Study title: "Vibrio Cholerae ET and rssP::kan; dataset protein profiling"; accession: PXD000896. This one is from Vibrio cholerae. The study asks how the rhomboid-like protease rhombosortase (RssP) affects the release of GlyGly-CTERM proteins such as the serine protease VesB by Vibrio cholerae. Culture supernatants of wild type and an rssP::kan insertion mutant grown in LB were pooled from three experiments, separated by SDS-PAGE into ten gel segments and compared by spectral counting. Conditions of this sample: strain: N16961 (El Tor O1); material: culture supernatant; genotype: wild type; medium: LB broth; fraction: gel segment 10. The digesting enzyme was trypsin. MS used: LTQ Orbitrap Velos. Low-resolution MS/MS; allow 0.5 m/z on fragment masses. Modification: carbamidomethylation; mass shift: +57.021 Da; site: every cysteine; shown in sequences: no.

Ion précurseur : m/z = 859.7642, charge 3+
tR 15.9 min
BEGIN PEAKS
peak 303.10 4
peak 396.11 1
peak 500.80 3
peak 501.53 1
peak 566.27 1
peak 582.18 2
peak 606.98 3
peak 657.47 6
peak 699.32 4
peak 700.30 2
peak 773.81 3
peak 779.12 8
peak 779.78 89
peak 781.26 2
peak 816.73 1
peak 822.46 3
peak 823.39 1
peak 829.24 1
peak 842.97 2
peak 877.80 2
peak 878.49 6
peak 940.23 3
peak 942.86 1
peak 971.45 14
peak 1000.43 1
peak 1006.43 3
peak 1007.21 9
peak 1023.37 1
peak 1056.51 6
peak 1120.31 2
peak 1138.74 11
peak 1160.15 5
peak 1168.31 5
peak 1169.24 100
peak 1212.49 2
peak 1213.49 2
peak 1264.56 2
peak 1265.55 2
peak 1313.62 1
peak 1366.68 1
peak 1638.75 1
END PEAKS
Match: LKPGAVAGEPTQDTPDATEPSPDKR - 0.99
Mods: none
Calculated monoisotopic mass: 2576.2718 Da
Mass error: -0.4 ppm
Intensity explained: 42%
Bond coverage: 10 of 24
Observed mass: 2576.271 Da
Peak labels:
* 303.10 = y(2)
* 500.80 = y(9)^2+
* 606.98 = y(11)^2+
* 657.47 = y(12)^2+
* 699.32 = y(6)
* 700.30 = y(6) iso1
* 779.12 = y(14)^2+
* 779.78 = y(23)^3+
* 822.46 = y(24)^3+
* 877.80 = y(16)^2+
* 940.23 = b(19)^2+
* 1006.43 = y(19)^2+
* 1264.56 = b(13)
* 1313.62 = y(12)